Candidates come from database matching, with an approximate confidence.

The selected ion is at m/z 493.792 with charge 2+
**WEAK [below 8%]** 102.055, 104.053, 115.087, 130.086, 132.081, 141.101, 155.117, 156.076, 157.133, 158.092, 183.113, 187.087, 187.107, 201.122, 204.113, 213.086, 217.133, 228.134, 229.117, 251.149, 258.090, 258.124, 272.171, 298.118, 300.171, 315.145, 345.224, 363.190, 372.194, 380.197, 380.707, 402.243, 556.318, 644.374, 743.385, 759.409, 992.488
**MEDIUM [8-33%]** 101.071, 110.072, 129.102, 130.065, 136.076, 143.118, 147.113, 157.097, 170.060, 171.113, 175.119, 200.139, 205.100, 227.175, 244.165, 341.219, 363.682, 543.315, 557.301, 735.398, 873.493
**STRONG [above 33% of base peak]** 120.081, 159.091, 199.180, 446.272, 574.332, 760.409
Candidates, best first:
#1 LLWQTAVR (prob. 0.99)
Calculated monoisotopic mass: 985.5709 Da; Share of listed intensity explained: 51%; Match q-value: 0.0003; Residues the ladder does not order: A6-V7
Explained peaks: y6 = 760.409, immonium W = 159.091, a2 = 199.180, y5 = 574.332, y4 = 446.272, y1 = 175.119, y7 = 873.493, y5-NH3 = 557.301, AV-CO internal = 143.118, b2 = 227.175, immonium Q = 101.071, AV internal = 171.113, WQ internal = 315.145, y3 = 345.224, y5-H2O = 556.318, y6^2 = 380.707, y6-NH3 = 743.385, y6-NH3^2 = 372.194, LW internal = 300.171, y1-NH3 = 158.092

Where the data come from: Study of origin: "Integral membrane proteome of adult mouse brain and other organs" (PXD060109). Sample organism: Mus musculus. Sample conditions: genotype: wild type; material: forebrain; extract: integral membrane fraction (carbonate-extracted); time: adult. The protease used was trypsin.